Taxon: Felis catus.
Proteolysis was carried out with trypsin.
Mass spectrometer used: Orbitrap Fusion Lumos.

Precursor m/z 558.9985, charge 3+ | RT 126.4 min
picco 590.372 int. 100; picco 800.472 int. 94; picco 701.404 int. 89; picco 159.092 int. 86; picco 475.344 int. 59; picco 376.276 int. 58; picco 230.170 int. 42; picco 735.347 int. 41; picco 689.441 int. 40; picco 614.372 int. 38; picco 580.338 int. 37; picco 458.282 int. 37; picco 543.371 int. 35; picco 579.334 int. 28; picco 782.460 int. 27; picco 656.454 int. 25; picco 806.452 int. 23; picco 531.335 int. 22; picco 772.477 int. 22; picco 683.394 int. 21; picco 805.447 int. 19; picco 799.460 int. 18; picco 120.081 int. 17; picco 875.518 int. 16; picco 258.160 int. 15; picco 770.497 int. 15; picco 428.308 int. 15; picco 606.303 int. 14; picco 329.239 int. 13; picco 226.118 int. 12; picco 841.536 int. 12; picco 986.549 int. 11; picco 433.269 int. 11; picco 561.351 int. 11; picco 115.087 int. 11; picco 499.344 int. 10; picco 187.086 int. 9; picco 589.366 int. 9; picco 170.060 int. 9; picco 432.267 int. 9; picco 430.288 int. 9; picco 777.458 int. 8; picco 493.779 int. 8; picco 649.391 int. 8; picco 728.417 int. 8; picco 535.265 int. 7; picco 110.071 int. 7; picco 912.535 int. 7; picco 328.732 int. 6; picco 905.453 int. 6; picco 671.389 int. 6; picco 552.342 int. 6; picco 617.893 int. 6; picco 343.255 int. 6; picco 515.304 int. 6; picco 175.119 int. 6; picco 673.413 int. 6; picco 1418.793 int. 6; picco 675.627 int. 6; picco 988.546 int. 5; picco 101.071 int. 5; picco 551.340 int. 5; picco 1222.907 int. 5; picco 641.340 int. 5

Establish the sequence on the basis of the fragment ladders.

The 3+ precursor ion, m/z 558.9985, has neutral mass 1673.974 Da.

Series: y; read from: C-terminus; start: water plus a proton (19.018):
y1 376.276: +357.258 = K(+229.16)
y2 475.344: +99.068 = V
y3 590.372: +115.028 = D
y4 689.441: +99.069 = V
y5 875.518: +186.077 = W
MH+ minus the last y ion: 799.46 = a gap, left open

Reading from the N-terminal end, the b series starts at a proton (1.007):
b1 329.239: +328.232 = V with the terminal +229.16
b2 428.308: +99.069 = V
b3 499.344: +71.036 = A
b4 614.372: +115.028 = D
b5 701.404: +87.032 = S
b6 800.472: +99.068 = V
b7 986.549: +186.077 = W

The matched peptide reads [TMT6plex]-VVADSVWVDVK[TMT6plex] and has a calculated mass of 1673.976 Da.

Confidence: 0.99
Fragment matches: 159.092 -> imm(W); 230.170 -> cleaved tag; 329.239 -> b1+; 376.276 -> y1+; 428.308 -> b2+; 475.344 -> y2+; 499.344 -> b3+; 590.372 -> y3+; 614.372 -> b4+; 673.413 -> a5+; 683.394 -> b5-H2O+; 689.441 -> y4+; 701.404 -> b5+; 772.477 -> a6+; 782.460 -> b6-H2O+; 800.472 -> b6+; 875.518 -> y5+; 986.549 -> b7+